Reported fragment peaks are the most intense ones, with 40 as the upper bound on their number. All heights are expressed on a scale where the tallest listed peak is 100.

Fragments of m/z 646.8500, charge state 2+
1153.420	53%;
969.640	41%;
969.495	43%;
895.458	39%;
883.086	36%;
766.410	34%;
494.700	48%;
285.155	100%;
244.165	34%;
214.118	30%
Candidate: VNALEYVM[Oxidation]IPK, probability 99%
Modifications: oxidation on M8; Formula: C59H97N13O17S; Calculated mass: 1291.6846 Da; Precursor mass error: +0.6 ppm; Explained intensity: 52%; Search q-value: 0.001; Protein: ATP synthase subunit D (SS50377_16994, V6LFK1); Species: Spironucleus salmonicida; Order taken from the database: V1-N2, Y6-I9, P10-K11
Annotation:
* 214.12 = b2
* 244.17 = y2
* 285.16 = b3
* 766.41 = y6
* 895.46 = y7

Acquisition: The origin of the sample is Spironucleus salmonicida. Recorded for this sample: extract: native anti-HA co-immunoprecipitation eluate. The peptides result from digestion with trypsin. Spectra from Orbitrap Fusion Lumos.